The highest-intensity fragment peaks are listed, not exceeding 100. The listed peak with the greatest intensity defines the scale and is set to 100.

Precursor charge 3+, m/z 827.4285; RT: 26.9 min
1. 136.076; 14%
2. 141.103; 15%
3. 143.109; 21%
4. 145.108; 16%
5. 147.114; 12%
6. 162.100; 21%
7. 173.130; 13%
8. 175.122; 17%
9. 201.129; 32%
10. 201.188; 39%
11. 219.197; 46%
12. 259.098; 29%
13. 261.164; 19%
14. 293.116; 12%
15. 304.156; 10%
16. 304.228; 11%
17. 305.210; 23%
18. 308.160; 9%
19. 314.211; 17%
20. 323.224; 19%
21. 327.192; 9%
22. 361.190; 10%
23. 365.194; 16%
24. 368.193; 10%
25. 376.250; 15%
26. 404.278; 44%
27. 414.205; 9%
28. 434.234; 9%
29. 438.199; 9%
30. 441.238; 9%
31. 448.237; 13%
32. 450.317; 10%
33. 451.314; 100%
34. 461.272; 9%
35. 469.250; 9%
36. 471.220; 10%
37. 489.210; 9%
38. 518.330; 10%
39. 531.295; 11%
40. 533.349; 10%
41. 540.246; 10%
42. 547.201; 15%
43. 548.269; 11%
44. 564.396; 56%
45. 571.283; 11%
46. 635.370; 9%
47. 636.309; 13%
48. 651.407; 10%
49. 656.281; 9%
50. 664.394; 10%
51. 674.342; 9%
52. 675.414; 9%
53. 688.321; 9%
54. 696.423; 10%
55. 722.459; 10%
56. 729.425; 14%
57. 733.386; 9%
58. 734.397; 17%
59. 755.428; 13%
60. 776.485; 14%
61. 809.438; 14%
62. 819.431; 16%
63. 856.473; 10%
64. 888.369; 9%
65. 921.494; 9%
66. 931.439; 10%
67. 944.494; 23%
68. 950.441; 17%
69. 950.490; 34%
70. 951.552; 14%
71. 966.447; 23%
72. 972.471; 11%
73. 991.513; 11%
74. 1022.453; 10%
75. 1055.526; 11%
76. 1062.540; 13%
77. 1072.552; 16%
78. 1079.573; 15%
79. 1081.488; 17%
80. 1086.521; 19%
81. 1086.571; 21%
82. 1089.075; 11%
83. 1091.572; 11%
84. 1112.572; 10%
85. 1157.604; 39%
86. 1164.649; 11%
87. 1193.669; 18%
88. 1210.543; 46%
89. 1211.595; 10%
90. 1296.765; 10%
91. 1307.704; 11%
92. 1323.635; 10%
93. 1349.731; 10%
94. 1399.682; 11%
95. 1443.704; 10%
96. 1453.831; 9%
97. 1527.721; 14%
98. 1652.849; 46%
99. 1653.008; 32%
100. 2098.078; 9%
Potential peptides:
1. (itraq8)-VNTDTDMEIADDYEIK(itraq8)	99%
Mods: an iTRAQ 8-plex tag on the N-terminus and an iTRAQ 8-plex tag on K16
Elemental formula: C92[13C]14H170N24[15N]2O39S
Precursor mass error: +15.6 ppm
Matched intensity: 26%
Bond coverage: 10 of 15
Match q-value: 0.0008
Neutral mass: 2479.264 Da
Order not fixed by the main ion series: T5-D6, M7-E8, D11-E14
Annotation:
* 136.076 = Y immonium
* 305.210 = cleaved tag
* 404.278 = b1
* 451.314 = y1
* 518.330 = b2
* 564.396 = y2
* 734.397 = b4
* 931.439 = y13(2+)
* 950.490 = b6
* 1086.571 = y6
* 1157.604 = y7
* 1210.543 = b8
* 1323.635 = b9

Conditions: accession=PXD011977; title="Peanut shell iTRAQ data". The origin of the sample is Arachis hypogaea. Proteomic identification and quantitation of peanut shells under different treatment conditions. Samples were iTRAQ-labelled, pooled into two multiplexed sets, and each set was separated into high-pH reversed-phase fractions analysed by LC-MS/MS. Sample conditions: run type: fraction series; material: shell; extract: high-pH reversed-phase peptide fraction; itraq channels: mixed treatment conditions. Peptides were generated by digestion with trypsin. The mass spectrometer was TripleTOF 5600.